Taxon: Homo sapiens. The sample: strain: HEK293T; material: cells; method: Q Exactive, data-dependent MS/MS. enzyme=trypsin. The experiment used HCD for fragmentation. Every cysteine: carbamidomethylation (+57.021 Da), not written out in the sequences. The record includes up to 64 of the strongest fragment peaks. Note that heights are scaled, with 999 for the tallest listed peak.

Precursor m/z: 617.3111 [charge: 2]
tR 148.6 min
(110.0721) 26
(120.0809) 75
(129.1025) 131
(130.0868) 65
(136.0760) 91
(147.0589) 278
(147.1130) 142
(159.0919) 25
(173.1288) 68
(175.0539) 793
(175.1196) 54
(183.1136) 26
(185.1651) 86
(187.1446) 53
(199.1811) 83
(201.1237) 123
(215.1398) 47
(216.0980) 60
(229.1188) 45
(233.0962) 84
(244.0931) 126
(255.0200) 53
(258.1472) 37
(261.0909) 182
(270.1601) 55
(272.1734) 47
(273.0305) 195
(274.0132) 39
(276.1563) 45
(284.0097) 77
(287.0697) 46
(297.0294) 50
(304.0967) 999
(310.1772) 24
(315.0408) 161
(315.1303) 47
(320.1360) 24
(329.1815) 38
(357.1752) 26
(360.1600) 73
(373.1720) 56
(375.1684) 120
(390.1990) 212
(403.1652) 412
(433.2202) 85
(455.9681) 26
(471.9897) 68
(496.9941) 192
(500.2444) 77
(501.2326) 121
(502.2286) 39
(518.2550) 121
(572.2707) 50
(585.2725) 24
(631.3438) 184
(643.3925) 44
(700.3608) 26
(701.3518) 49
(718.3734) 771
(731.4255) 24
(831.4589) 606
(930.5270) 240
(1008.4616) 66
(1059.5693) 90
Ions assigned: y1 147.1130 | y2 276.1563 | y3 390.1990 | y4 518.2550 | y5 631.3438 | y6 718.3734 | y7 831.4589 | y8 930.5270 | y9 1059.5693 | b1 175.0539 | b2 304.0967 | b3 403.1652 | y1-H2O 129.1025 | y1-NH3 130.0868 | y2-H2O 258.1472 | y3-NH3 373.1720 | y4-H2O 500.2444 | y4-NH3 501.2326 | y6-H2O 700.3608 | y6-NH3 701.3518 | b5-H2O 585.2725 | a1 147.0589 | a3 375.1684 | int IS-CO 173.1288 | int IS-H2O 183.1136 | int IS 201.1237 | int NE-CO 216.0980 | int EV 229.1188 | int NE 244.0931 | int SLQ 329.1815
Candidate: [Carbamyl]-MEVISLQNEK
Match probability: 99%
Elemental formula: C51H88N14O19S; Precursor mass error: +0.5 ppm; Intensity explained: 72%; Protein's organism: Homo sapiens